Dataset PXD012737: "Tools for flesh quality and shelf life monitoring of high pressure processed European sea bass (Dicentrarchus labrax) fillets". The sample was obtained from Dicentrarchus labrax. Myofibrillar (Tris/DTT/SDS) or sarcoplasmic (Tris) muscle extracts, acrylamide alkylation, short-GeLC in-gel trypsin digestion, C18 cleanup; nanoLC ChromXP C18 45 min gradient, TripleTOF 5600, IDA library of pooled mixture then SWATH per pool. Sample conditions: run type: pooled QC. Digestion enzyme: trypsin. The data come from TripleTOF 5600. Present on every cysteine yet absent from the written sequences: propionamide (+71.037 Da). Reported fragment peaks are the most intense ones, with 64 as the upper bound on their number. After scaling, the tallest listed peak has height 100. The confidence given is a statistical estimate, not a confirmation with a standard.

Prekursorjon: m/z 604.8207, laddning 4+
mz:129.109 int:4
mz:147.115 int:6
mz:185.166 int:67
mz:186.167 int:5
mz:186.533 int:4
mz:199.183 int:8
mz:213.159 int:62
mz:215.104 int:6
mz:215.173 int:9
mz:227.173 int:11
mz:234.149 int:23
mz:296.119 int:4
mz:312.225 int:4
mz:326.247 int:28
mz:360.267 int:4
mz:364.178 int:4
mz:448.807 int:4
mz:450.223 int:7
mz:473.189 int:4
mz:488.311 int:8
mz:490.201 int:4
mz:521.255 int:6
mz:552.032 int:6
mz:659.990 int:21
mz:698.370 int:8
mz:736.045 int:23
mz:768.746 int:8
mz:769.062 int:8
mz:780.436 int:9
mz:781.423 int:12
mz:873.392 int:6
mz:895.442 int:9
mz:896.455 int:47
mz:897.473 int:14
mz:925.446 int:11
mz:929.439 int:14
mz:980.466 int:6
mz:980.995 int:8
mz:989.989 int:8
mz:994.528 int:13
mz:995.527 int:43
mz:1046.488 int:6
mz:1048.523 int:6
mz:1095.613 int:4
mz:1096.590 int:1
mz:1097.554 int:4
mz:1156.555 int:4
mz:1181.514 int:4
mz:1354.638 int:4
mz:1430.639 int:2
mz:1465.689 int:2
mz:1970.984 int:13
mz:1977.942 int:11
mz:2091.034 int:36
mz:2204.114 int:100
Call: LVIIEGDLERTEERAELSESK
Match confidence: 90%
Explained intensity: 56%
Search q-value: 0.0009
Protein match: Tropomyosin 1 (tpm1, A0A8C4GV97)
Residues: 174-194
Species: Dicentrarchus labrax
Neutral mass: 2415.254 Da
Stretches of unproven order: L1-V2, E5-G6, D7-E12, E13-L17, S18-E19
Fragment assignments: 147.115: y1; 234.149: y2; 450.223: y4; 1048.523: y9; 896.455: y15++; 1977.942: y17; 659.990: y17+++; 2091.034: y18; 2204.114: y19; 213.159: b2; 326.247: b3; 980.466: y17-H2O++; 185.166: a2